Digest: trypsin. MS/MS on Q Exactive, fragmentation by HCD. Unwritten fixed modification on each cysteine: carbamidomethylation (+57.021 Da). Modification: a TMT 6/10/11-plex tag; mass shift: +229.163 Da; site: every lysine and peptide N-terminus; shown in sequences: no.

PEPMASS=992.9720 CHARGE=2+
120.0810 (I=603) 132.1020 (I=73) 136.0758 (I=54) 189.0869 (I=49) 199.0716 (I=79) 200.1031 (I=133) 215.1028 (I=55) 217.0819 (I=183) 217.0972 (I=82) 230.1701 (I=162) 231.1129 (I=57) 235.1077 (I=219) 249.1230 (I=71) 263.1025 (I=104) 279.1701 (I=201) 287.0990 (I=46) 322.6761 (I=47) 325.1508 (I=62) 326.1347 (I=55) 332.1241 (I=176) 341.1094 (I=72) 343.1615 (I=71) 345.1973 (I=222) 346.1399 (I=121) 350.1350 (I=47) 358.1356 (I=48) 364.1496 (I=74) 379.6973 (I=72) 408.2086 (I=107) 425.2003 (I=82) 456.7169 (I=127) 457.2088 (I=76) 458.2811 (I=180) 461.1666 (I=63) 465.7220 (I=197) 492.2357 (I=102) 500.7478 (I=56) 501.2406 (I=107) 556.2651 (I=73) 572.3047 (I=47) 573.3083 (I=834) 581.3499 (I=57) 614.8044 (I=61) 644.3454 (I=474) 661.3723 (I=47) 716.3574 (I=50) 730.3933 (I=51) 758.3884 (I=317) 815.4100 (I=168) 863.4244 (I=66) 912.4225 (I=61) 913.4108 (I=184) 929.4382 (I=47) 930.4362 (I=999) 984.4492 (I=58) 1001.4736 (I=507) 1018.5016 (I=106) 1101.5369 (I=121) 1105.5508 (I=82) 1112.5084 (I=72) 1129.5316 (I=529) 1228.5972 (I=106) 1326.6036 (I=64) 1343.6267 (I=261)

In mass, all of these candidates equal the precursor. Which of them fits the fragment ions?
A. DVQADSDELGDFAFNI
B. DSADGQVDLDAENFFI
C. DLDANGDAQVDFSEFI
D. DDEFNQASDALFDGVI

Choose C, DLDANGDAQVDFSEFI. The matched b and y ions number 3 for A, 3 for B, 14 for C and 2 for D.

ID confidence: 0.99
Peak identities:
132.1020 → y1
279.1701 → y2
408.2086 → y3
345.1973 → b1
458.2811 → b2
573.3083 → b3
644.3454 → b4
758.3884 → b5
815.4100 → b6
930.4362 → b7
1001.4736 → b8
1129.5316 → b9
1228.5972 → b10
1343.6267 → b11
912.4225 → b7-H2O
913.4108 → b7-NH3
1112.5084 → b9-NH3
1326.6036 → b11-NH3
730.3933 → a5
1101.5369 → a9
189.0869 → int. SE-CO
199.0716 → int. SE-H2O
200.1031 → int. AQ
215.1028 → int. VD
217.0819 → int. SE
217.0972 → int. FS-H2O
235.1077 → int. FS
263.1025 → int. DF
287.0990 → int. NGD
332.1241 → int. DFS-H2O
343.1615 → int. QVD
346.1399 → int. FSE-H2O
350.1350 → int. DFS
358.1356 → int. DANG
364.1496 → int. FSE
120.0810 → imm F
230.1701 → whole tag